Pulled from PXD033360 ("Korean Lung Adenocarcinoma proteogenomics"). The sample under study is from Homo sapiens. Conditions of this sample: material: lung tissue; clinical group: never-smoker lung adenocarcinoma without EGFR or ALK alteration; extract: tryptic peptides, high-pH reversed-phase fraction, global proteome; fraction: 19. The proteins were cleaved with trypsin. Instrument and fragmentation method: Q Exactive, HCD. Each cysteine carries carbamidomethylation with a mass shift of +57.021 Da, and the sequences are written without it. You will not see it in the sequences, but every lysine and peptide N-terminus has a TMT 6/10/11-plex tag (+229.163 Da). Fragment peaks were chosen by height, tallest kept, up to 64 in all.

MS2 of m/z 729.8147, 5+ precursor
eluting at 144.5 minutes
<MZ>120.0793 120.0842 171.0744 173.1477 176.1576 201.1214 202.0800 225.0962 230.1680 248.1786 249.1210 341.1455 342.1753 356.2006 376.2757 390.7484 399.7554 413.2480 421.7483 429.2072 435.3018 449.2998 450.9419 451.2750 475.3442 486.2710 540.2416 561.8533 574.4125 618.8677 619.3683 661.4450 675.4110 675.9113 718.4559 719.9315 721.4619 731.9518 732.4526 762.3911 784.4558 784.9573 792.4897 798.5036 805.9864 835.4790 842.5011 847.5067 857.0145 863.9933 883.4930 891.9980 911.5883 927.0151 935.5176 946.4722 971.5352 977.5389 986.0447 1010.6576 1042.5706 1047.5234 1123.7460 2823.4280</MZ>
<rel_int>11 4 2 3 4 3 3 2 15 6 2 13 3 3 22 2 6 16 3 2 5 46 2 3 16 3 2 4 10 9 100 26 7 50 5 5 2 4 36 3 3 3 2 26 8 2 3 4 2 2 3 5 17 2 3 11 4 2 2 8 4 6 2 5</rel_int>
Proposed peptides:
1. M[Oxidation]IGGKPQDIIFTSGGTESNNLVIHSVVK | secure
Monoisotopic mass: 3644.0216 Da
Precursor error: +4.3 ppm
Share of listed intensity explained: 35%
Bonds covered: 14 of 27
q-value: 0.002
Observed mass: 3644.037 Da
Order not shown by the fragments: M1-F11, G14-T16
What each peak is:
y1	376.2757
y2	475.3442
y3	574.4125
y4	661.4450
y5	798.5036
y5++	399.7554
y6	911.5883
y7	1010.6576
y8	1123.7460
y10+++	451.2750
y11++	719.9315
y12++	784.4558
y15++	891.9980
y16++	935.5176
y17++	986.0447
y5-H2O++	390.7484
y15-NH3++	883.4930
int. PQD	341.1455
int. NNL	342.1753
int. SNNL	429.2072
Imm-F	120.0793
whole tag	230.1680
y12++ M+1	784.9573